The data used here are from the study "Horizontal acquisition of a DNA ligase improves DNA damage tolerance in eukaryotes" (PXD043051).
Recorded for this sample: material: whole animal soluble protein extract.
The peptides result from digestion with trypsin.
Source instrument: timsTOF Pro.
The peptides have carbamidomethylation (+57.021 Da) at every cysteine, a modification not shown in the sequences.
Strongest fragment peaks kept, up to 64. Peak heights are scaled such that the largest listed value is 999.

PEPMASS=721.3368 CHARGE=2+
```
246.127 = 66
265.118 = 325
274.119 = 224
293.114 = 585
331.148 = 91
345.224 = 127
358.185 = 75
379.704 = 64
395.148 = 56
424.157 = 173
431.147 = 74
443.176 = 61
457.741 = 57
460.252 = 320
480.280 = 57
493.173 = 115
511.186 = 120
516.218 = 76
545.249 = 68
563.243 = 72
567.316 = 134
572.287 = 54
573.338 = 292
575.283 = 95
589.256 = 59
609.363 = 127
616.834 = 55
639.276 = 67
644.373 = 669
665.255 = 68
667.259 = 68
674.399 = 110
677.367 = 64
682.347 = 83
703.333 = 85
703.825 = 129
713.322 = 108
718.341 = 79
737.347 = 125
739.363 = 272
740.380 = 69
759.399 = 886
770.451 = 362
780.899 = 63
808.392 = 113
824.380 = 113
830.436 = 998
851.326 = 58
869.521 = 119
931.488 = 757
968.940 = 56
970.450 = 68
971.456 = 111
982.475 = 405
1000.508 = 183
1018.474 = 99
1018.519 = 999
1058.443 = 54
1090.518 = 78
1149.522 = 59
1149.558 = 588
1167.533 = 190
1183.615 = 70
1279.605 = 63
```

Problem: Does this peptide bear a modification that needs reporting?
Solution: No, there is none to report.

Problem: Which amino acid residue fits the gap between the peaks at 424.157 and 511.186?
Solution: The two peaks differ by 87.029; this matches serine (S), residue mass 87.032.

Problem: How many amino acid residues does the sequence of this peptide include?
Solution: Number of residues: 13.

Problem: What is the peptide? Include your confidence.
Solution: YEMSTADAIDLGR - 99%

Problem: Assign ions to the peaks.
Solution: 265.118: a2 | 293.114: b2 | 345.224: y3 | 424.157: b3 | 460.252: y4 | 493.173: b4-18 | 511.186: b4 | 573.338: y5 | 575.283: y11(2+) | 644.373: y6 | 665.255: b6-18 | 759.399: y7 | 830.436: y8 | 851.326: b8-18 | 931.488: y9 | 1000.508: y10-18 | 1018.519: y10 | 1149.558: y11

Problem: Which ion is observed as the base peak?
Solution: m/z 1018.519 is due to y10, that is, the last 10 residues (STADAIDLGR), charge 1+.